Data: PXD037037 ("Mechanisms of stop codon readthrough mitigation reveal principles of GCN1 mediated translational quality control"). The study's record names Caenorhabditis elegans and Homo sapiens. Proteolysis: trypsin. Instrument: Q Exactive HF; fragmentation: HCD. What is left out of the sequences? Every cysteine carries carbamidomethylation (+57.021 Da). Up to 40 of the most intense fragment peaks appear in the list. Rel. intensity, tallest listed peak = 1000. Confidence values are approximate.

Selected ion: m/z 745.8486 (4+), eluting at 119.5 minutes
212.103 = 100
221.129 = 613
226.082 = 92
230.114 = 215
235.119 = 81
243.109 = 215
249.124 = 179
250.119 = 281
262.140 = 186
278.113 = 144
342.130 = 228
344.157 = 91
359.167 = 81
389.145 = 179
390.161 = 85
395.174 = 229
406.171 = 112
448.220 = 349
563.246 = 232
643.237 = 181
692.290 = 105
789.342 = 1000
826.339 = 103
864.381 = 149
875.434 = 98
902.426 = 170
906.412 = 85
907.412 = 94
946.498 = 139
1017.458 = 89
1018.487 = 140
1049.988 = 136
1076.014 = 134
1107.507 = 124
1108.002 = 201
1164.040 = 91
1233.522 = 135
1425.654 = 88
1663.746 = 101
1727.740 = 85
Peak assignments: y2 = 262.140, y3 = 448.220, y4 = 563.246, y5 = 692.290, y6 = 789.342, y6(2+) = 395.174, y7 = 902.426, y8 = 1017.458, y10 = 1233.522, y14 = 1727.740, y14(2+) = 864.381, y18(2+) = 1049.988, y19(2+) = 1107.507, y20(2+) = 1164.040, b2 = 249.124, b3-H2O = 359.167, a2 = 221.129, int. TQ-H2O = 212.103, int. TQ = 230.114, int. PH = 235.119, int. QN = 243.109, int. NY-CO = 250.119, int. NY = 278.113, int. PED = 342.130, int. TQN = 344.157, int. QNY = 406.171, int. PEDWD = 643.237, y19(2+) isotope = 1108.002
Putative peptide: FTQNYLDGSVKPHLM(ox)SEDIPEDWDK
Match confidence: near certain, 99%
Competing matches: none found
Chemical formula: C132H194N32O45S | Calculated mass: 2979.3597 Da | Error: +1.9 ppm | Intensity explained: 81% | Bond coverage: 13 of 24 | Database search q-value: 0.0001 | Protein match: Protein disulfide-isomerase 2 (pdi-2, Q17770) | Precursor neutral mass: 2979.365 Da